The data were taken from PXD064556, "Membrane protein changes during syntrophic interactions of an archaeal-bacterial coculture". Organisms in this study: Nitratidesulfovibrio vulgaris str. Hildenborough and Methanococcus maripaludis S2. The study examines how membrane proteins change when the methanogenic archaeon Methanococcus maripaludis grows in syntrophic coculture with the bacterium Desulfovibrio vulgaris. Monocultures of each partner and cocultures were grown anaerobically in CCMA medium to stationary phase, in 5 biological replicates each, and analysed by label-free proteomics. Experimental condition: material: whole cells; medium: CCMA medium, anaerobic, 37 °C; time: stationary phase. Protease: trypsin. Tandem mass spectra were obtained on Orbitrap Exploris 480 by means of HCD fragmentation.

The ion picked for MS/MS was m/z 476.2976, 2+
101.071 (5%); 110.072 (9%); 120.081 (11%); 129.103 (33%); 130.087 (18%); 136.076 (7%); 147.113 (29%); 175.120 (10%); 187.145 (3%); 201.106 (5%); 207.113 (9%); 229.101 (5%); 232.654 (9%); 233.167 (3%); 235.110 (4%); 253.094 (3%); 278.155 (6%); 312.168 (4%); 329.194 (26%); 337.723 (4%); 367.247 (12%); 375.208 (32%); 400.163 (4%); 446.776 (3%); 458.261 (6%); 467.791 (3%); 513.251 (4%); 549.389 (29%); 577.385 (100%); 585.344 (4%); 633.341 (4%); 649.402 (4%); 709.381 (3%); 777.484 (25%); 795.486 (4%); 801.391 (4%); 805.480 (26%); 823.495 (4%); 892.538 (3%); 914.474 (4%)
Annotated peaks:
577.385  b5
129.103  y1-H2O
375.208  y3
549.389  a5
147.113  y1
805.480  b7
777.484  a7
130.087  y1-NH3
367.247  b3
232.654  b4++
278.155  y2
229.101  int(PM)
201.106  int(PM-CO)
585.344  y5
337.723  b6++
795.486  y7
Suggested sequence: RPLPLPMK
Certainty: 99%
Precursor mass error: +7.5 ppm; Explained intensity: 71%; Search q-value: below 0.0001; Source protein: Threonine--tRNA ligase (thrS, Q6M057); Location: 607-614; Measured neutral mass: 950.581 Da; Residues whose order the peaks leave open: P2-L3
Probable co-eluting peptide: IFDHLENTQPGR (3+), giving y1 175.120, y3 329.194, b4 513.251, y7 801.391, y8 914.474